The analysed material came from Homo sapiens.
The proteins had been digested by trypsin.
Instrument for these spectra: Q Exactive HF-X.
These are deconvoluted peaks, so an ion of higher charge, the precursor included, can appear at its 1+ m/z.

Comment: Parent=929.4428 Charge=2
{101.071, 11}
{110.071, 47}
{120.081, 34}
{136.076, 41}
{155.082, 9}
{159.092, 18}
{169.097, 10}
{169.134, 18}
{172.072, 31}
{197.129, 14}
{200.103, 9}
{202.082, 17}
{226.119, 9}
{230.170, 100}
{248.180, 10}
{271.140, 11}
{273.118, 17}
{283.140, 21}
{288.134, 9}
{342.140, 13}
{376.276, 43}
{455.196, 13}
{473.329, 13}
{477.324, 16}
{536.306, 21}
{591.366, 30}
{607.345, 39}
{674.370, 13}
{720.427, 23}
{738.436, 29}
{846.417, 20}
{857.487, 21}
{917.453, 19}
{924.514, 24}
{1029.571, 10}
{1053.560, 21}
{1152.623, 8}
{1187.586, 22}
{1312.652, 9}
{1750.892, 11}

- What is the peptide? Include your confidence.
  1) NSASWC[Carbamidomethyl]VEWFNTK[TMT6plex], 99%

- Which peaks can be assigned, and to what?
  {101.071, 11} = unknown
{110.071, 47} = unknown
{120.081, 34} = immonium F
{136.076, 41} = unknown
{155.082, 9} = unknown
{159.092, 18} = immonium W
{169.097, 10} = unknown
{169.134, 18} = unknown
{172.072, 31} = unknown
{197.129, 14} = unknown
{200.103, 9} = unknown
{202.082, 17} = b2
{226.119, 9} = unknown
{230.170, 100} = cleaved tag
{248.180, 10} = unknown
{271.140, 11} = unknown
{273.118, 17} = b3
{283.140, 21} = unknown
{288.134, 9} = unknown
{342.140, 13} = b4-H2O
{376.276, 43} = y1
{455.196, 13} = unknown
{473.329, 13} = unknown
{477.324, 16} = y2
{536.306, 21} = unknown
{591.366, 30} = y3
{607.345, 39} = unknown
{674.370, 13} = unknown
{720.427, 23} = y4-H2O
{738.436, 29} = y4
{846.417, 20} = unknown
{857.487, 21} = unknown
{917.453, 19} = unknown
{924.514, 24} = y5
{1029.571, 10} = unknown
{1053.560, 21} = y6
{1152.623, 8} = y7
{1187.586, 22} = unknown
{1312.652, 9} = y8
{1750.892, 11} = unknown

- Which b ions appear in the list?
  b2 and b3.